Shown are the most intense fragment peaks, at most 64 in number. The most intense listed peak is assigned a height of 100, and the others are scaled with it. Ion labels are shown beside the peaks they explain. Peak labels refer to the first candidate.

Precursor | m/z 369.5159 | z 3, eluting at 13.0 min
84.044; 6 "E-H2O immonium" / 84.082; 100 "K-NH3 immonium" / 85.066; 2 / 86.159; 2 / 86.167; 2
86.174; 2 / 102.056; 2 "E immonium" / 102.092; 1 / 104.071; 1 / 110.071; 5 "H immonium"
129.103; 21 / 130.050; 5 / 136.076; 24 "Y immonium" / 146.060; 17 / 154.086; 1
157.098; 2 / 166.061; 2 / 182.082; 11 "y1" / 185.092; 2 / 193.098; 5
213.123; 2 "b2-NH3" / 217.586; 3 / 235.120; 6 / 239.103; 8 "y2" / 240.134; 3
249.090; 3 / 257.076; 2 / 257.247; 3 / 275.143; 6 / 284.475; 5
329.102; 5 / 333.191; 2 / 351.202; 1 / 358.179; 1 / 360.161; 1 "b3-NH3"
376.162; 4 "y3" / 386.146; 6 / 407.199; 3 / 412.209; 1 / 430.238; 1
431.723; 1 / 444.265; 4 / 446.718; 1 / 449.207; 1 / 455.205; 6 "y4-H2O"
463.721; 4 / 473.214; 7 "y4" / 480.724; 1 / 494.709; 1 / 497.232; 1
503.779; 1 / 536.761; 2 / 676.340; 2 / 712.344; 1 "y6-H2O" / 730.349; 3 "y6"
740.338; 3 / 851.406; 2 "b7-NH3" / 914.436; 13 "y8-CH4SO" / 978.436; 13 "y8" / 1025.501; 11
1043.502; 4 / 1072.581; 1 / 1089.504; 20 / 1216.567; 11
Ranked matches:
1. KTM[+15.9949]EKPHGY | 99%
Mods: oxidation on M3 | Elemental formula: C48H75N13O15S | Calculated mass: 1105.5226 Da | Matched intensity: 52% | Cleavages seen: 6 of 8 | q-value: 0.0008 | Protein's organism: Homo sapiens | Measured neutral mass: 1105.526 Da

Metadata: organism=Homo sapiens. The sample: extract: MHC class I immunoprecipitated peptides. Measurement was carried out with no protease digestion. Instrument: orbitrap.